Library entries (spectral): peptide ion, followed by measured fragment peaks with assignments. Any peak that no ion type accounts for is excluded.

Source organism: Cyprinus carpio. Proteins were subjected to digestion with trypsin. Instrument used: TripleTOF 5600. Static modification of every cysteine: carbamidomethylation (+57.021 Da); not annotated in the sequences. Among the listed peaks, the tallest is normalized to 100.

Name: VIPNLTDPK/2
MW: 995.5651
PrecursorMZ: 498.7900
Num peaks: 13
129.102 13 y1-H2O
185.166 32 a2
212.106 15 PN internal
213.160 8 b2
226.157 15 y2-H2O
244.166 76 y2
392.712 13 y7++
444.212 4 NLTD internal
460.240 6 y4
541.260 94 PNLTD internal
573.325 7 y5
753.416 5 b7
784.421 100 y7
Estimated probability: 99%